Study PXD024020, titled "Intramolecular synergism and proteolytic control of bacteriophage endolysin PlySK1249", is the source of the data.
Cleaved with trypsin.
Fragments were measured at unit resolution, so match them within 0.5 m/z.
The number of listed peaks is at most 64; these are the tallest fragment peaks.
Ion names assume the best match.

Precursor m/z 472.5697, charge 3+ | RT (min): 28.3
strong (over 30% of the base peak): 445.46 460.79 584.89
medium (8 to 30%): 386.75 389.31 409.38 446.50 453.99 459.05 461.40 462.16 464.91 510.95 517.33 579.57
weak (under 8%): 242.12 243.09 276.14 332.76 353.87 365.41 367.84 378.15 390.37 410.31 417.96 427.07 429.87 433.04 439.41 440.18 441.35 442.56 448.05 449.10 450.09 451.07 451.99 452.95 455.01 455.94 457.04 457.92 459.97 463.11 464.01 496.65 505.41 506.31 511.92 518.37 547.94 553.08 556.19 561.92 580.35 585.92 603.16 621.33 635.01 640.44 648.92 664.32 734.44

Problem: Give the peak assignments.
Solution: 276.14: y2, 386.75: y9^3+, 389.31: y3, 390.37: y3 M+1, 510.95: y8^2+, 517.33: y4, 518.37: y4 M+1, 579.57: y9^2+, 664.32: y5

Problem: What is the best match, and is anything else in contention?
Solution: EEHKDIM(+15.99)QITR - 99%

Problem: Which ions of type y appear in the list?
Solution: y2, y3, y4, y5, y8 and y9.

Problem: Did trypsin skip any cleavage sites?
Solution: After K4; 1 in total.

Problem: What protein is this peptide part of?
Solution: Serine hydrolase (QP229_07965, A0AAW6XUB8, Streptococcus agalactiae), residues 24 to 34; number of other genes with the same peptide: 4.